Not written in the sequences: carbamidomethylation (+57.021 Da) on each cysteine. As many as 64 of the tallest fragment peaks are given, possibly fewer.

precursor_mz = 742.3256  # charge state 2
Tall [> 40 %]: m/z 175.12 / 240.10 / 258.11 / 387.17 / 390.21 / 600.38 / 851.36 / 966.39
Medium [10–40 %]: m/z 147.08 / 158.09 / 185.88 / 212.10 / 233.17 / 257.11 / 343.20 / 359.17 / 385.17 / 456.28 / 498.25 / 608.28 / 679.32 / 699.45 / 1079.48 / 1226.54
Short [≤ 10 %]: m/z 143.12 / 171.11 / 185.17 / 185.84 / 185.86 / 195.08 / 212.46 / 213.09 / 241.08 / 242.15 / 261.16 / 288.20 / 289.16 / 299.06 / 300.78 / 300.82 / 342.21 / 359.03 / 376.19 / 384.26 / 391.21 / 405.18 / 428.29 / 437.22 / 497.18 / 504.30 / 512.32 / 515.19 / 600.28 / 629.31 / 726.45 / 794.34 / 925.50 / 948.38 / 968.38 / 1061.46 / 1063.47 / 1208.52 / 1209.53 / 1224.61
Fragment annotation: 158.09 -> y1-NH3; 175.12 -> y1; 233.17 -> int(FL-CO); 240.10 -> b2-H2O; 241.08 -> b2-NH3; 258.11 -> b2; 261.16 -> int(FL); 289.16 -> y2; 376.19 -> int(FLD); 387.17 -> b3-H2O; 390.21 -> y3; 405.18 -> b3; 608.28 -> y4; 679.32 -> y5; 794.34 -> y6; 851.36 -> y7; 948.38 -> y8-H2O; 966.39 -> y8; 1061.46 -> y9-H2O; 1079.48 -> y9; 1209.53 -> y10-NH3; 1226.54 -> y10
Peptide call: EQFLDGDAW[Dioxidation]TNR
P(correct): 0.90
Other possibilities: none close
Modified residues: dioxidation on W9; Elemental formula: C63H90N18O24; Monoisotopic mass: 1482.6375 Da; Share of listed intensity explained: 57%; Backbone bonds with an ion: 10 of 11; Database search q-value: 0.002; Source protein: Calreticulin (Calr, P18418); Position in protein: 25-36; Protein's organism: Rattus norvegicus; Precursor neutral mass: 1482.637 Da; Order not fixed by the main ion series: E1-Q2

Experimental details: The analysed material came from Rattus norvegicus. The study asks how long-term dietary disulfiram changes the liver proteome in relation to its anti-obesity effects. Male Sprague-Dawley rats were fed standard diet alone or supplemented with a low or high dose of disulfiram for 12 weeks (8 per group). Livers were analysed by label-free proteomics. The protein sample was treated with trypsin for digestion. The mass spectrometer used was Q Exactive, with HCD as the fragmentation method.